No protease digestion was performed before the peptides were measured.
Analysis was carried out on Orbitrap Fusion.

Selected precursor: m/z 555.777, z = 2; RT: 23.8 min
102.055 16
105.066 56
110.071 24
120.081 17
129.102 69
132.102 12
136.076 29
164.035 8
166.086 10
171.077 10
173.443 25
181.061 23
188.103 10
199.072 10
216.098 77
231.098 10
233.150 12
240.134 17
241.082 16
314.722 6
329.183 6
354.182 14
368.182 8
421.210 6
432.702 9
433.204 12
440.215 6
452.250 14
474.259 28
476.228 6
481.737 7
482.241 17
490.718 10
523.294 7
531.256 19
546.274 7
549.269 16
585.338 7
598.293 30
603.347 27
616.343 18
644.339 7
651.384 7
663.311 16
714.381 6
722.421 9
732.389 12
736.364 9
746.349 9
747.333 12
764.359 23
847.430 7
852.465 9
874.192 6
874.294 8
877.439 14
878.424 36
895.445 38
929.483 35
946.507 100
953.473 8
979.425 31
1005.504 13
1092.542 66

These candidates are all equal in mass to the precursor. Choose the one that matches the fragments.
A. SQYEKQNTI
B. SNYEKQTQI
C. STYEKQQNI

A, that is, SQYEKQNTI.

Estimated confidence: secure, 99%
Fragment ions: 216.098 (b2), 895.445 (y7), 878.424 (y7-NH3), 136.076 (imm Y), 603.347 (y5), 764.359 (b6), 549.269 (internal QYEK), 102.055 (imm E), 877.439 (y7-H2O), 1005.504 (y8-H2O), 732.389 (y6), 132.102 (y1), 233.150 (y2), 747.333 (b6-NH3), 188.103 (a2), 199.072 (b2-NH3), 736.364 (a6), 746.349 (b6-H2O), 585.338 (y5-H2O), 421.210 (internal YEK), 714.381 (y6-H2O), 329.183 (y3-H2O)